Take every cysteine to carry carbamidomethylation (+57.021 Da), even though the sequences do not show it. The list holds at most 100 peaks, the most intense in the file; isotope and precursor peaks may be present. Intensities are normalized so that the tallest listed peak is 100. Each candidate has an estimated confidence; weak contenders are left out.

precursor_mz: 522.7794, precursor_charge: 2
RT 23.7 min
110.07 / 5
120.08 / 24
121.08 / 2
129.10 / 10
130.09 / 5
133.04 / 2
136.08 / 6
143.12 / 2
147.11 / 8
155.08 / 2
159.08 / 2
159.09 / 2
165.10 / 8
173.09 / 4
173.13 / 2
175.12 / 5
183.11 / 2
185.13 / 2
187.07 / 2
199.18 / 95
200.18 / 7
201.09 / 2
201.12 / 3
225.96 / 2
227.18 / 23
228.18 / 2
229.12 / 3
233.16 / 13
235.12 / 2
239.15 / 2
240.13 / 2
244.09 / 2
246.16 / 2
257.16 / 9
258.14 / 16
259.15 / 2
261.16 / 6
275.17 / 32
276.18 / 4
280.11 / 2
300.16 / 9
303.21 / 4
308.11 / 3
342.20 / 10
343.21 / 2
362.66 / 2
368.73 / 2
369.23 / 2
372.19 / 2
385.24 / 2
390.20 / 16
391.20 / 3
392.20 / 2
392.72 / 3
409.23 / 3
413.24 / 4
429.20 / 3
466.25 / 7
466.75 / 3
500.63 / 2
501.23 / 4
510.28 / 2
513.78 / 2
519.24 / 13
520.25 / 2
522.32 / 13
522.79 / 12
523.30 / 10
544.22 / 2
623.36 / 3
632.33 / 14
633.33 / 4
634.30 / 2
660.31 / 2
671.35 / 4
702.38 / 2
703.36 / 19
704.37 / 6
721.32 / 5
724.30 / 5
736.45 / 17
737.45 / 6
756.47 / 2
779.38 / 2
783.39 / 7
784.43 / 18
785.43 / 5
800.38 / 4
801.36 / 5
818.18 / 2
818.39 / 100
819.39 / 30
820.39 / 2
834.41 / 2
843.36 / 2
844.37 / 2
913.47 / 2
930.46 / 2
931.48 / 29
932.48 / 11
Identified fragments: [(147.11, "y1"), (275.17, "y2"), (390.20, "y3"), (519.24, "y4"), (632.33, "y5"), (703.36, "y6"), (818.39, "y7"), (931.48, "y8"), (227.18, "b2"), (342.20, "b3"), (413.24, "b4"), (129.10, "y1-H2O"), (130.09, "y1-NH3"), (257.16, "y2-H2O"), (258.14, "y2-NH3"), (372.19, "y3-H2O"), (501.23, "y4-H2O"), (800.38, "y7-H2O"), (801.36, "y7-NH3"), (199.18, "a2"), (385.24, "a4"), (513.78, "prec-H2O 2+"), (159.08, "int(DA-CO)"), (185.13, "int(AL)"), (187.07, "int(DA)"), (201.12, "int(LD-CO)"), (229.12, "int(LD)"), (244.09, "int(DQ)"), (300.16, "int(LDA)"), (429.20, "int(DALE)"), (200.18, "a2 13C"), (228.18, "b2 13C"), (259.15, "y2-NH3 13C"), (276.18, "y2 13C"), (343.21, "b3 13C"), (391.20, "y3 13C"), (520.25, "y4 13C"), (633.33, "y5 13C"), (704.37, "y6 13C"), (819.39, "y7 13C"), (932.48, "y8 13C")]
Putative IDs:
#1 LLDALEDQK [highly likely]
Chemical formula: C45H77N11O17 | Calculated monoisotopic mass: 1043.5499 Da | Precursor mass error: -5.4 ppm | Bond coverage: 8 of 8 | Neutral mass: 1043.544 Da | Residues whose order the peaks leave open: none

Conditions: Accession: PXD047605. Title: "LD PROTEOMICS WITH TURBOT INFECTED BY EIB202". Sample organism: Scophthalmus maximus. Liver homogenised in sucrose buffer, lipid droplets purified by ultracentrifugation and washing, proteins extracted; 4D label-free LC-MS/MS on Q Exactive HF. Conditions of this sample: material: liver lipid droplets; time: 48 hours post-injection; treatment: PBS injection (control). The protein sample was treated with trypsin for digestion. The peptide ions were fragmented by HCD; the mass spectrometer was Q Exactive HF.